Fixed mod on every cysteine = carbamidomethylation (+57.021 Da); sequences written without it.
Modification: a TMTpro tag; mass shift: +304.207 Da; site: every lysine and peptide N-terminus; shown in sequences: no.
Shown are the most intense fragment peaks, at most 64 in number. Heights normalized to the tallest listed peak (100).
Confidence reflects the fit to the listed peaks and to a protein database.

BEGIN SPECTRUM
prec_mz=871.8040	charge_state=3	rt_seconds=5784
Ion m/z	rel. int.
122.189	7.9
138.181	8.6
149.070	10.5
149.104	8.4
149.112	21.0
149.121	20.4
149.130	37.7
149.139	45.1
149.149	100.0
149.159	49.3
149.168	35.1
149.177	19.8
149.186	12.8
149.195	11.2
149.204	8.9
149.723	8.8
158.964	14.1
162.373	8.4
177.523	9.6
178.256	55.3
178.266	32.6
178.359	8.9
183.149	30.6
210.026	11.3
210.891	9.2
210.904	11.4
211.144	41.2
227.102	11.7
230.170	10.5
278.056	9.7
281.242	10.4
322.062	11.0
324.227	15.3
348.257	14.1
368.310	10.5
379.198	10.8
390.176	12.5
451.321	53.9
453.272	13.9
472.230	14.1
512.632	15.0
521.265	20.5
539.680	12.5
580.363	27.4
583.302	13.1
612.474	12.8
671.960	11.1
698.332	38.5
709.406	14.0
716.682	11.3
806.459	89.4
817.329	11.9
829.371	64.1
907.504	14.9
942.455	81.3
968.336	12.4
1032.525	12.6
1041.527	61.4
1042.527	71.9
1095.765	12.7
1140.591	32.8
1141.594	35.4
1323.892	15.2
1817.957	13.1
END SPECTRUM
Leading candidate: YDDMLVVPIIENTPEEK
Match probability: 0.99
Other candidates: none found
PTMs: only the fixed ones | Calculated monoisotopic mass: 2612.3905 Da | Error: -0.1 ppm | Backbone bonds with an ion: 11 of 16 | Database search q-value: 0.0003 | Protein: Methylthioribulose-1-phosphate dehydratase (Apip, Q9WVQ5)
Labelled peaks: [(324.23, "PII internal"), (451.32, "y1"), (453.27, "PIIE internal"), (580.36, "y2"), (583.30, "b2"), (698.33, "b3"), (709.41, "y3"), (806.46, "y4"), (829.37, "b4"), (907.50, "y5"), (942.46, "b5"), (1041.53, "b6"), (1042.53, "b6+i"), (1140.59, "b7"), (1141.59, "b7+i")]

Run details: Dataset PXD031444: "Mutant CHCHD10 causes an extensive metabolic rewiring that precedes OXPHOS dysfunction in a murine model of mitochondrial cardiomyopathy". The sample was prepared from Mus musculus. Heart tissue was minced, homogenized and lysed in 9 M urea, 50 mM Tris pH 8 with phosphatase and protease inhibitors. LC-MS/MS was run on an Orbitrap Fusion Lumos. The sample: material: heart. Digestion enzyme: trypsin. Tandem mass spectra were obtained on Orbitrap Fusion Lumos by means of HCD fragmentation.